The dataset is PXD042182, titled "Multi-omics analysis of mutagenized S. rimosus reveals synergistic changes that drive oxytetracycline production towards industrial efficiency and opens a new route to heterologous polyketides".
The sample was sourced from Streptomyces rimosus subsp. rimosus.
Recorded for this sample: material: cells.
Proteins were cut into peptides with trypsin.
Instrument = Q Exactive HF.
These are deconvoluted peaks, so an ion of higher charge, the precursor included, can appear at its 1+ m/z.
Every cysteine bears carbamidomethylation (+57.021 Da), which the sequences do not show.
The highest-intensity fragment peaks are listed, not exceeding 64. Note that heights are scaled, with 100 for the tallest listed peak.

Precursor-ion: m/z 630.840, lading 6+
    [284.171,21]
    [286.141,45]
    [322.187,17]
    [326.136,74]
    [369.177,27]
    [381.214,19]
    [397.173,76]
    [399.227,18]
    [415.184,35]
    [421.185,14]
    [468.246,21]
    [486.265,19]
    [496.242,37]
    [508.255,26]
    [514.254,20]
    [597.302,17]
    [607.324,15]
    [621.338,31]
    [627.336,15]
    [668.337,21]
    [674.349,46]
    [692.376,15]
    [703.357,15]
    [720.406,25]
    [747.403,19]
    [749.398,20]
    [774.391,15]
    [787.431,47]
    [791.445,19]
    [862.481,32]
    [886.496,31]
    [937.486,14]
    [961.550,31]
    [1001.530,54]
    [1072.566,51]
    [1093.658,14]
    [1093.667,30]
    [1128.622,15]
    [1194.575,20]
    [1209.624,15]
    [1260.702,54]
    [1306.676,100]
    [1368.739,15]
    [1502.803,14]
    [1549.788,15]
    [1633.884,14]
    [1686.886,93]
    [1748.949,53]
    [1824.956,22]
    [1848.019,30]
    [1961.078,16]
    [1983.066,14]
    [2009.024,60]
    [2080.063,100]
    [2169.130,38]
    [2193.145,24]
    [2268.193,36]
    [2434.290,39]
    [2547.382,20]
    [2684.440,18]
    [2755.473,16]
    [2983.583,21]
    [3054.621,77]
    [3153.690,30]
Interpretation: EVDAVLVADIAHIAGLIAGGAHPSPVPHADVISTTTHK (99%)
PTMs: none
Formula: C168H271N47O52
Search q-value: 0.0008
Organism: Streptomyces rimosus
Precursor neutral mass: 3778.996 Da
Order not shown by the fragments: E1-A4, D9-I10, A14-L16, G19-H22, P23-S24, P25-V26, S33-T34, H37-K38
Peaks accounted for: 2080.063 (y21), 1306.676 (y12), 1686.886 (y16), 3054.621 (y31), 397.173 (b4-H2O), 326.136 (b3-H2O), 2009.024 (y20), 1001.530 (y9), 1072.566 (y10), 787.431 (y7), 674.349 (y6), 286.141 (int. VDA), 2434.290 (y25), 496.242 (b5-H2O), 415.184 (b4), 886.496 (y8), 3153.690 (y32), 2193.145 (y22), 284.171 (y2), 2983.583 (y30), 2547.382 (y26), 514.254 (b5), 486.265 (y4), 381.214 (int. PSPV), 2684.440 (y27), 399.227 (int. DAVL), 322.187 (int. IAH), 2755.473 (y28), 1209.624 (y11), 627.336 (b6), 1502.803 (y14), 1633.884 (y33^2+), 421.185 (int. PHAD)